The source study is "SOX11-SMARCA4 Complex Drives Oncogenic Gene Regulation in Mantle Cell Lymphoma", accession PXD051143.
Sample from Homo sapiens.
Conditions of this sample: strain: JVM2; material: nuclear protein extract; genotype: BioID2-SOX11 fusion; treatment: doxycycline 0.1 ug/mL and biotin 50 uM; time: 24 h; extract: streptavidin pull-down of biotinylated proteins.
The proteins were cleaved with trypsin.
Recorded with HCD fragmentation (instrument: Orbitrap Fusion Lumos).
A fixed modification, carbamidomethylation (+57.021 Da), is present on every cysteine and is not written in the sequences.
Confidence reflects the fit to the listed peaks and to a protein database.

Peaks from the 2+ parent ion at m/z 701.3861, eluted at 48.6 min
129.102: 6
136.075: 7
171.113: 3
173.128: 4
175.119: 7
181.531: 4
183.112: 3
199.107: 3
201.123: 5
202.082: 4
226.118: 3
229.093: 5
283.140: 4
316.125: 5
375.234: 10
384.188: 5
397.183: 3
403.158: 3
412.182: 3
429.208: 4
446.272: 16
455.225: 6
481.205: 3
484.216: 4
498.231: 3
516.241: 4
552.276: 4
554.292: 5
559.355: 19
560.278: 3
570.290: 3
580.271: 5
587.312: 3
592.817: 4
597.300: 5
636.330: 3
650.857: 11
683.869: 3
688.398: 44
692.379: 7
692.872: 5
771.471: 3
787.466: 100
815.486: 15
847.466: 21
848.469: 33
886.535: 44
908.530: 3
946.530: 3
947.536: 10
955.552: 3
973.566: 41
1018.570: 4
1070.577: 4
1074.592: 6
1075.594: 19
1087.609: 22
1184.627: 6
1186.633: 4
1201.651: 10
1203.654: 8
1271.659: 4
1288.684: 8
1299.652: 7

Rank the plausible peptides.
LSNNSVVEIASLR
ID confidence: very high, 99%

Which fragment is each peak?
787.466 → y7
886.535 → y8
688.398 → y6
973.566 → y9
1087.609 → y10
559.355 → y5
446.272 → y4
1201.651 → y11
375.234 → y3
1288.684 → y12
175.119 → y1
692.379 → precursor-H2O 2+
1184.627 → y11-NH3
597.300 → b6-H2O
201.123 → b2
229.093 → int. NN
692.872 → precursor-NH3 2+
316.125 → int. SNN
592.817 → y11-NH3 2+
516.241 → b5
202.082 → int. SN
173.128 → a2
1271.659 → y12-NH3
429.208 → b4
1070.577 → y10-NH3
403.158 → int. SNNS
955.552 → y9-H2O
412.182 → b4-NH3
636.330 → y12-NH3 2+
183.112 → b2-H2O
498.231 → b5-H2O
Looks chimeric with: TPQGAVPAYLLDR (2+), giving b2 199.107, b4 384.188, b5 455.225, b6 554.292, y7 847.466, y8 946.530, y10 1074.592